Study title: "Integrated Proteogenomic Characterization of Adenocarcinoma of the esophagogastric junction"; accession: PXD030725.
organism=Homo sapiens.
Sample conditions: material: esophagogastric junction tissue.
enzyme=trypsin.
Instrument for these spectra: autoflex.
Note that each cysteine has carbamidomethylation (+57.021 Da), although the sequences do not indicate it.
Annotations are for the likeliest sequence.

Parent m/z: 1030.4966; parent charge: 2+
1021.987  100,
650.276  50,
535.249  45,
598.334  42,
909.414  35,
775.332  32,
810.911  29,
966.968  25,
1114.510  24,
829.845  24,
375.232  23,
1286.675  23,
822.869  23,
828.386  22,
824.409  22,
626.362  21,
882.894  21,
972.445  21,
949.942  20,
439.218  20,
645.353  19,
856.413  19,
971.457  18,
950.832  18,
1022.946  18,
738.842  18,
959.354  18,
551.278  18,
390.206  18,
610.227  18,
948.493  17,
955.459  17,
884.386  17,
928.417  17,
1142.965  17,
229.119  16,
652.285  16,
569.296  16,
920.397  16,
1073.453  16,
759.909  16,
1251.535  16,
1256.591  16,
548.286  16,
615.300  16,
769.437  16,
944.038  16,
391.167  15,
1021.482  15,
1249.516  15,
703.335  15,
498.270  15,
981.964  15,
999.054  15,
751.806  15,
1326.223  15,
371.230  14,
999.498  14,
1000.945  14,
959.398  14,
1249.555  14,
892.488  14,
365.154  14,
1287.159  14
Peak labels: {"y4": 598.334, "y15++": 909.414, "b3 +EIK": 371.230, "b5 +DE": 615.300, "b6 +C": 775.332, "b8 +PS": 959.398, "precursor-H2O++": 1021.482, "precursor-NH3++": 1021.987}
Likeliest peptide: EIKDECPSAFDGLYFLR
Assignment confidence: probable
Modified residues: only the fixed ones
Molecular formula: C93H138N22O29S
Error: +3.2 ppm
Matched intensity: 20%
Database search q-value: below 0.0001
Source protein: Intelectin-1 (ITLN1, Q8WWA0)
Measured neutral mass: 2058.979 Da
Order not fixed by the main ion series: E1-I2, D4-E5, P7-S8, A9-L13, Y14-R17